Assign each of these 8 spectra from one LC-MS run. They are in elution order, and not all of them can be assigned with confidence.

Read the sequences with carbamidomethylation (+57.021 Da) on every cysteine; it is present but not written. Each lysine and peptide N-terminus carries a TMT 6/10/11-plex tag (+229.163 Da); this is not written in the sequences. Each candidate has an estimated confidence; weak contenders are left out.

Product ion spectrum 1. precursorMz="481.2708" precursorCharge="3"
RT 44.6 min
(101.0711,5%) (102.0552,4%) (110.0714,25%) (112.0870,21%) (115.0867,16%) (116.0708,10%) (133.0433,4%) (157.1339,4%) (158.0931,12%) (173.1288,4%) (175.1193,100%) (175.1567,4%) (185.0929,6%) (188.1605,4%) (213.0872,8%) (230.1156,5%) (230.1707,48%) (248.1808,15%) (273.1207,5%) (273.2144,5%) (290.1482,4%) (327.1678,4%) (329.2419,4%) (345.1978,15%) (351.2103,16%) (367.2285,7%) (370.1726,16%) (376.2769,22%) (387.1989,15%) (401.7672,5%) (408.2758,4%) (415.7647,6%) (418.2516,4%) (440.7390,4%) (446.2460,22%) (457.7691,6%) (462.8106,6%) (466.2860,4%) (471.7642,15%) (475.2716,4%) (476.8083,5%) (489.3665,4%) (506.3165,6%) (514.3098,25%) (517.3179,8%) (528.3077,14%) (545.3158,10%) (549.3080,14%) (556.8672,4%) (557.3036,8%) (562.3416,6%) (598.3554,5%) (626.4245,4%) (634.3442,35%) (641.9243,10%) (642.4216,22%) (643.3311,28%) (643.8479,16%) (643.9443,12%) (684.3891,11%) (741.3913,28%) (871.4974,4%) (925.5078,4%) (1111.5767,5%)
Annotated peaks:
112.0870	imm. R-NH3
158.0931	y1-NH3
175.1193	y1
185.0929	int PS
213.0872	int PD
230.1707	cleaved tag
273.1207	y2-NH3
290.1482	y2
345.1978	b1
351.2103	b4++
370.1726	y3-NH3
387.1989	y3
418.2516	a2
440.7390	y8-NH3++
446.2460	b2
471.7642	b7++
475.2716	precursor-H2O+++
517.3179	a3
528.3077	b8++
545.3158	b3
549.3080	y10++
557.3036	y5
634.3442	b10++
684.3891	b4-NH3
741.3913	y7
Putative peptide: DTVRPSGIPDR - fair, 75%

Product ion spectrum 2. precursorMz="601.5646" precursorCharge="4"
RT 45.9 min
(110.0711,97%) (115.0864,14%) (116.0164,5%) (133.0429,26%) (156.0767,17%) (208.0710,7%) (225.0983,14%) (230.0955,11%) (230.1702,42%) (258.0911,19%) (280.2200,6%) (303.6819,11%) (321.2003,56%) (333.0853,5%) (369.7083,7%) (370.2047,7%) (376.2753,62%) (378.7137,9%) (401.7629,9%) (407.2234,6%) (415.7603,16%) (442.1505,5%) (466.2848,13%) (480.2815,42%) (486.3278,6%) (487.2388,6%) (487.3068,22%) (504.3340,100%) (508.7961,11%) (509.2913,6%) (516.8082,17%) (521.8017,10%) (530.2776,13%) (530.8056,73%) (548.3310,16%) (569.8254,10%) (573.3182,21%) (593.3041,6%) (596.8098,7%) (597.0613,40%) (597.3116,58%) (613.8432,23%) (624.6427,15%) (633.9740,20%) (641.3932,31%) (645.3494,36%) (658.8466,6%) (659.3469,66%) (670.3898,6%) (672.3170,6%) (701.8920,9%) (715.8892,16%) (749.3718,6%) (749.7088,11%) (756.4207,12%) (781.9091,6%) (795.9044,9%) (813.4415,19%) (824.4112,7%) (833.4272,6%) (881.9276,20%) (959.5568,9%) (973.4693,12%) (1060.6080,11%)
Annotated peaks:
110.0711	imm. H
133.0429	imm. C(cam)
230.0955	int PC-CO
230.1702	cleaved tag
258.0911	int PC
321.2003	y3++
333.0853	int CGN(+0.98)
370.2047	y4-NH3++
376.2753	y1
378.7137	y4++
407.2234	y5++
415.7603	b3++
480.2815	b4++
487.2388	y6++
487.3068	y2-NH3
504.3340	y2
521.8017	b5-H2O++
530.8056	b5++
597.0613	precursor-H2O++++
597.3116	precursor-NH3++++
633.9740	b12+++
641.3932	y3
659.3469	b7++
672.3170	y9++
715.8892	b8++
756.4207	y4
795.9044	b9++
813.4415	y5
824.4112	b10++
881.9276	b11++
959.5568	b4
973.4693	y6
1060.6080	b5
Putative peptide: KNEETPCICGN(+0.98)HQK - firm, 99%
Bond coverage: 10 of 13
Residues the ladder does not order: K1-E3, P6-C7

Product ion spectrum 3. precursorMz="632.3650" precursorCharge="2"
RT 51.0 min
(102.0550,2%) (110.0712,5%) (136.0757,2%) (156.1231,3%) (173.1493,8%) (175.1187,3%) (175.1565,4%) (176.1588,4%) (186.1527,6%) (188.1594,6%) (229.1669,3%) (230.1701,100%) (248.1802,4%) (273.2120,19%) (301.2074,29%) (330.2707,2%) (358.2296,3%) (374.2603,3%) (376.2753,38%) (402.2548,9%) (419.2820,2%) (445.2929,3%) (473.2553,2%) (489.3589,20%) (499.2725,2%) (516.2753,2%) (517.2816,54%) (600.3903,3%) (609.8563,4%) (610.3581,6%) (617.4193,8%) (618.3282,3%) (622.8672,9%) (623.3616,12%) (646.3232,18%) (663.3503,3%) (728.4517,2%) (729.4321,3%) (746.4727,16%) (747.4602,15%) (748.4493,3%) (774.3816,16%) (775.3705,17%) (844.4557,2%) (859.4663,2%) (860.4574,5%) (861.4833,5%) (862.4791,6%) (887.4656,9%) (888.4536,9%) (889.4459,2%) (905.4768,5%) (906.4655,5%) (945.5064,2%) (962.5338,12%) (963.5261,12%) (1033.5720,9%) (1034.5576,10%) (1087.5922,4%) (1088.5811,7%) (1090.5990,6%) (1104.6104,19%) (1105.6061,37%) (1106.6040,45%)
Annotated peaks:
102.0550	imm. E
230.1701	cleaved tag
273.2120	a1
301.2074	b1
374.2603	a2
376.2753	y1
402.2548	b2
473.2553	y6-NH3++
489.3589	y2
499.2725	b3-H2O
517.2816	b3
600.3903	y3-NH3
617.4193	y3
618.3282	a4
622.8672	precursor-H2O++
623.3616	precursor-NH3++
646.3232	b4
728.4517	y4-H2O
729.4321	y4-NH3
774.3816	b5
844.4557	y5-NH3
859.4663	a6
861.4833	y5
862.4791	y5 isotope
887.4656	b6
945.5064	y6-NH3
962.5338	y6
Putative peptide: ATDEQLK picked at isotope +1 - good, 90%
Bond coverage: 6 of 6
Residues the ladder does not order: none

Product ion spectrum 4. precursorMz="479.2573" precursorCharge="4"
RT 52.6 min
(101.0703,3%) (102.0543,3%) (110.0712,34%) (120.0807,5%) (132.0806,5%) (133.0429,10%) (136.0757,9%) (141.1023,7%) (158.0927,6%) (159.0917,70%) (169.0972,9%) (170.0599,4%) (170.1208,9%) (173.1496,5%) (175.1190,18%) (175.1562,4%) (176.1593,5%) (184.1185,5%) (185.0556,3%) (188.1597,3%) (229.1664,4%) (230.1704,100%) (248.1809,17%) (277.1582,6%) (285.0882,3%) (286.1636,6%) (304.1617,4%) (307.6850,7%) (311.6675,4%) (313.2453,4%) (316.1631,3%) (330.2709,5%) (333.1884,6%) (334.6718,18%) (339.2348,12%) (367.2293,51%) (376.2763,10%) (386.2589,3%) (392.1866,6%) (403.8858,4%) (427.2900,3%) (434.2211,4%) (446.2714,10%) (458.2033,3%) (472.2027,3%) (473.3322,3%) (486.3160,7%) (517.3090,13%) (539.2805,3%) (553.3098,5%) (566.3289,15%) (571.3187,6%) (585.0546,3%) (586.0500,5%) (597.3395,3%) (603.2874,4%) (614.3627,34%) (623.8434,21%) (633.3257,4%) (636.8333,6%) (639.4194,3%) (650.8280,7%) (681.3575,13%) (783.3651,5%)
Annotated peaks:
110.0712	imm. H
133.0429	imm. C(cam)
141.1023	int PA-CO
158.0927	y1-NH3
159.0917	imm. W
169.0972	int PA
175.1190	y1
184.1185	b1++
230.1704	cleaved tag
277.1582	b2++
307.6850	y6++
316.1631	y3-NH3
333.1884	y3
334.6718	b3++
339.2348	a1
367.2293	b1
392.1866	b4++
434.2211	b6+++
446.2714	y4
472.2027	b5++
486.3160	y7++
517.3090	y5
553.3098	b2
566.3289	y8++
597.3395	y6-NH3
614.3627	y6
623.8434	y9++
633.3257	int DCK
650.8280	b6++
681.3575	y10++
783.3651	b4
Putative peptide: HWN(+0.98)DCKPALSAR - firm, 99%
Bond coverage: 10 of 11
Residues the ladder does not order: S10-A11

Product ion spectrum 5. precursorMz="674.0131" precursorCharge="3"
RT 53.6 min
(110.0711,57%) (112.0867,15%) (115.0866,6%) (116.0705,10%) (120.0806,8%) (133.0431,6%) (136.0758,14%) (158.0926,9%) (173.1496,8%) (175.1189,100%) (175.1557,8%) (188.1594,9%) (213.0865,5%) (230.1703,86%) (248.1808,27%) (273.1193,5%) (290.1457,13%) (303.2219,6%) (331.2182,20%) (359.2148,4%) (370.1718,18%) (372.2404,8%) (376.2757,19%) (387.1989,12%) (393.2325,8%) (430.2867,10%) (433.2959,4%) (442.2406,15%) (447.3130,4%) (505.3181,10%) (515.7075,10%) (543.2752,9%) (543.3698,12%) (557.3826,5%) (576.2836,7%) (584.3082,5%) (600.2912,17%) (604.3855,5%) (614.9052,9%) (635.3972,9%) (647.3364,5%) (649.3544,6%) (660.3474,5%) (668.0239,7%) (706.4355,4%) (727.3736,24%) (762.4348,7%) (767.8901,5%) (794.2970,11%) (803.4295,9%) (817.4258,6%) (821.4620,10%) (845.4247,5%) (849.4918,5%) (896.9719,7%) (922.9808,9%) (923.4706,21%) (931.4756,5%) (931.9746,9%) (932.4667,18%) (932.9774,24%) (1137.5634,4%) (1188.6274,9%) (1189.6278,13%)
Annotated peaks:
112.0867	imm. R-NH3
136.0758	imm. Y
158.0926	y1-NH3
175.1189	y1
213.0865	int PD
230.1703	cleaved tag
273.1193	y2-NH3
290.1457	y2
303.2219	a1
331.2182	b1
370.1718	y3-NH3
387.1989	y3
430.2867	b2
442.2406	y8++
543.2752	y10++
543.3698	b3
600.2912	y11++
647.3364	b9++
706.4355	b4
727.3736	y7
767.8901	b12++
817.4258	b13++
821.4620	b5
923.4706	b15++
1137.5634	b8
Putative peptide: TVIYDNSN(+0.98)RPSGVPDR - firm, 98%
Bond coverage: 12 of 15
Residues the ladder does not order: S7-N8, P10-G12

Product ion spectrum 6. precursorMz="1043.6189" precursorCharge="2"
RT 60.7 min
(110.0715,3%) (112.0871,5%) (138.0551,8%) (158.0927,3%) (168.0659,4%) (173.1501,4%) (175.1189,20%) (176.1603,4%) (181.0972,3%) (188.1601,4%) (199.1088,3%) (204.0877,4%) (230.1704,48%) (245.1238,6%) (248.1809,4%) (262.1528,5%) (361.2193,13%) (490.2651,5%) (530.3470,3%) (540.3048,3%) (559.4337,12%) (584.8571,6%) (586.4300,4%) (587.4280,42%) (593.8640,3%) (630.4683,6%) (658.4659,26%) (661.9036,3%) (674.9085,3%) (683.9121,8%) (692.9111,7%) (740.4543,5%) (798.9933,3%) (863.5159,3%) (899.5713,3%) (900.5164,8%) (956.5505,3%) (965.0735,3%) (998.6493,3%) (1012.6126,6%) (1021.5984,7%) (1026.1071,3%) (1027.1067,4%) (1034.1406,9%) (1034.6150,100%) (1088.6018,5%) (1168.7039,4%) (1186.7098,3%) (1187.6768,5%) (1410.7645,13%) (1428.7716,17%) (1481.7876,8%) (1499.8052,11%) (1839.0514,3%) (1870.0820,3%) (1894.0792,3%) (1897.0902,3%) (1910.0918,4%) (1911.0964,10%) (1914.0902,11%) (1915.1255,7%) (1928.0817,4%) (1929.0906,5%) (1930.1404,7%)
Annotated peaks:
112.0871	imm. R-NH3
158.0927	y1-NH3
175.1189	y1
181.0972	int TP-H2O
199.1088	int TP
230.1704	cleaved tag
245.1238	y2-NH3
262.1528	y2
361.2193	y3
490.2651	y4
540.3048	int PTLVE
559.4337	a1
584.8571	b7-H2O++
587.4280	b1
593.8640	b7++
630.4683	a2
658.4659	b2
683.9121	b9-H2O++
692.9111	b9++
740.4543	b10-H2O++
798.9933	b11++
863.5159	b12++
899.5713	b4
900.5164	y8
956.5505	b14++
998.6493	b5
1034.6150	precursor-H2O++
1088.6018	y10
1168.7039	b7-H2O
1186.7098	b7
1187.6768	y11
1410.7645	y13-H2O
1428.7716	y13
1481.7876	y14-H2O
1499.8052	y14
1894.0792	b14-H2O
Putative peptide: KAP(+15.99)QVSTPTLVEVSR - fair, 75%

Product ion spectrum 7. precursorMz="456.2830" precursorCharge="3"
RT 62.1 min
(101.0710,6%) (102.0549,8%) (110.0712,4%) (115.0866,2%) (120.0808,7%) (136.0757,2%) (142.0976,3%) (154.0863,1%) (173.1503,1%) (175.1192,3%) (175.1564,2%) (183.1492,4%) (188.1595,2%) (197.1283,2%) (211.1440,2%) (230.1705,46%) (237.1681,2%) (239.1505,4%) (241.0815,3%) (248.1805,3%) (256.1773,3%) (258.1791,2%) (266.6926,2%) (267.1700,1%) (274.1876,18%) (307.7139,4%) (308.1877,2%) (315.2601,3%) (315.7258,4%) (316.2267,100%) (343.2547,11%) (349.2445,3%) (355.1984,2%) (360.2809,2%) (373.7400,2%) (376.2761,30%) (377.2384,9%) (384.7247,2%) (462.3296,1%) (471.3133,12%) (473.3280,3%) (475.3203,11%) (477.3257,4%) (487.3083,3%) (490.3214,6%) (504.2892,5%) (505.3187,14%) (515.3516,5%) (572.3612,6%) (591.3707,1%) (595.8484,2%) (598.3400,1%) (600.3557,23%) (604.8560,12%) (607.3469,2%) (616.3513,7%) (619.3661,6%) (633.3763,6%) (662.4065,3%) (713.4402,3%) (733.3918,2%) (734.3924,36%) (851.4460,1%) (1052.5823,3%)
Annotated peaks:
102.0549	imm. E
120.0808	imm. F
230.1705	cleaved tag
256.1773	int VR
258.1791	y2-NH3++
266.6926	y2++
307.7139	y3-NH3++
316.2267	y3++
349.2445	a1
373.7400	y4++
376.2761	y1
377.2384	b1
462.3296	a2
490.3214	b2
515.3516	y2-NH3
591.3707	a3
619.3661	b3
734.3924	b4
Putative peptide: FLEDVRK picked at isotope +2 - firm, 99%
Bond coverage: 6 of 6
Residues the ladder does not order: none

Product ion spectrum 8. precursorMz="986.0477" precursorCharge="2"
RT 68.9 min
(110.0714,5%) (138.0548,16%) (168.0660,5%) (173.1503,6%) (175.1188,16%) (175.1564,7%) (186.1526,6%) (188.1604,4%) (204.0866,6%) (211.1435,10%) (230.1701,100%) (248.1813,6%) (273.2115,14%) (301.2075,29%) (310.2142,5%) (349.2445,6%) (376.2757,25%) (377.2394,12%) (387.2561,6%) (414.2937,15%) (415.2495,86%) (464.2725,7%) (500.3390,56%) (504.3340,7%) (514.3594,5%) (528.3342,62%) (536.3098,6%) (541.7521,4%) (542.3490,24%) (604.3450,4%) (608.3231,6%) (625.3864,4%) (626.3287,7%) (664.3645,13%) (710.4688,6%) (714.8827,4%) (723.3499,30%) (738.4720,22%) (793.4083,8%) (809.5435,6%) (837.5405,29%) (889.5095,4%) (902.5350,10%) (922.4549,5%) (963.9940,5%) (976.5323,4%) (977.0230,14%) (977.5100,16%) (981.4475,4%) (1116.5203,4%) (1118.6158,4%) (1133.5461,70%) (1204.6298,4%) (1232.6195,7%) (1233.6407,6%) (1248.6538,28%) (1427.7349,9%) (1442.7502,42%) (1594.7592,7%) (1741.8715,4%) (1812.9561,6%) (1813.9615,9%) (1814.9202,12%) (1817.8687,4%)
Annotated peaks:
211.1435	int IP
230.1701	cleaved tag
273.2115	a1
301.2075	b1
310.2142	int PLV
376.2757	y1
387.2561	a2
415.2495	b2
500.3390	a3
504.3340	y2
528.3342	b3
625.3864	b4
664.3645	y3
738.4720	b5
793.4083	y4
809.5435	a6
837.5405	b6
922.4549	y5
976.5323	precursor-H2O++
977.0230	precursor-NH3++
1116.5203	y7-NH3
1133.5461	y7
1232.6195	y8
1442.7502	y10
Putative peptide: ANIPLVPNEECQK picked at isotope +1 - firm, 99%
Bond coverage: 11 of 12
Residues the ladder does not order: P7-N8

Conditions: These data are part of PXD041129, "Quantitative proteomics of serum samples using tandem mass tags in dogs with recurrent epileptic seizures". This sample is of Canis lupus origin. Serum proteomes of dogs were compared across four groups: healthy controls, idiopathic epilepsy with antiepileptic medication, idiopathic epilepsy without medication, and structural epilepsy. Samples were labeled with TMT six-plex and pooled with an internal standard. Digestion protease: trypsin. Acquired on Q Exactive.